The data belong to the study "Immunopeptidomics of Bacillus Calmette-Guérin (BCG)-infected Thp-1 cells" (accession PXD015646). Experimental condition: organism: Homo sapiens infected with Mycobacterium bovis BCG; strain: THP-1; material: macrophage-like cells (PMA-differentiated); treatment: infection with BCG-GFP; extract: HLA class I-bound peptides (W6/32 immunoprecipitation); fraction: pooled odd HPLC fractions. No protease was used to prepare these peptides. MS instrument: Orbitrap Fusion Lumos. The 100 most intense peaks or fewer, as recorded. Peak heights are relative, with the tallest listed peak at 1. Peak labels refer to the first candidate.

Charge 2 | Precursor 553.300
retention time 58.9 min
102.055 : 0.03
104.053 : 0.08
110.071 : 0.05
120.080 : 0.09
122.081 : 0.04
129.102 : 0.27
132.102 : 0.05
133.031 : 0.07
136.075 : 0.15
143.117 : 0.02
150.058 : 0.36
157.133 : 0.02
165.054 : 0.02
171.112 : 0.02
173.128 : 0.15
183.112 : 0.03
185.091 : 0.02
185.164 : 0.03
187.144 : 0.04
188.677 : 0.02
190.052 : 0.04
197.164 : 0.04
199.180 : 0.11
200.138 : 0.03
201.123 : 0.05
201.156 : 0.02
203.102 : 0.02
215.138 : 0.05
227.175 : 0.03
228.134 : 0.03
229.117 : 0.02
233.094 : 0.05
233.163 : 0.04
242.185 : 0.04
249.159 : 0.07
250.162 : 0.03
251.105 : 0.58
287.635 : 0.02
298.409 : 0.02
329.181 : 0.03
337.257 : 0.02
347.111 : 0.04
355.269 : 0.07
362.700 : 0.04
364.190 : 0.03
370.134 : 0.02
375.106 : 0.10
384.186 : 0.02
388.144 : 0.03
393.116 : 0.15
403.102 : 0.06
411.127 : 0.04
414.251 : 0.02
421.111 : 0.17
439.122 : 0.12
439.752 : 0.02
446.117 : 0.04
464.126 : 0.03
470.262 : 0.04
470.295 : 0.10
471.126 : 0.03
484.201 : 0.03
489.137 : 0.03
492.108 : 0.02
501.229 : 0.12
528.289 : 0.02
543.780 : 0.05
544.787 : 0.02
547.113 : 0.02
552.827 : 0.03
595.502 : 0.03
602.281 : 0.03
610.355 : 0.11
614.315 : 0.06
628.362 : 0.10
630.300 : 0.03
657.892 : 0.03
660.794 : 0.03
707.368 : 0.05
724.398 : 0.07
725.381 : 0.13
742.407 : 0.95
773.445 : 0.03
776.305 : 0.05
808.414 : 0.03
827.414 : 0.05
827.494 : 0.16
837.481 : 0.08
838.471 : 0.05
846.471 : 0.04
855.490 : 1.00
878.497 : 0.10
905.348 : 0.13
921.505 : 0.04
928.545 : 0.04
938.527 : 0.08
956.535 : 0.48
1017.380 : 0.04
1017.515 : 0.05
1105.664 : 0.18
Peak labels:
M immonium	104.053
y1+	150.058
int IT-CO	187.144
int LI-CO	199.180
int NI-CO	200.138
int ID-CO	201.123
int IT	215.138
int LI	227.175
int NI	228.134
int ID	229.117
y2-H2O+	233.094
b2+	242.185
y2+	251.105
int TNI	329.181
b3-H2O+	337.257
b3+	355.269
b7-H2O++	362.700
y3+	364.190
int DGTN	388.144
b9-NH3++	470.262
b4+	470.295
b6-H2O+	610.355
b6+	628.362
b7-H2O+	724.398
b7-NH3+	725.381
b7+	742.407
a8+	827.494
b8-H2O+	837.481
b8-NH3+	838.471
b8+	855.490
a9+	928.545
b9-H2O+	938.527
b9+	956.535
Sequence: KLIDGTNITM
P(correct): 99%
Mods: none; Explained intensity: 59%; Bond coverage: 7 of 9; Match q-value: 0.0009; From protein: Katanin-interacting protein (KATNIP, O60303); Location: 1270-1279; Observed mass: 1104.585 Da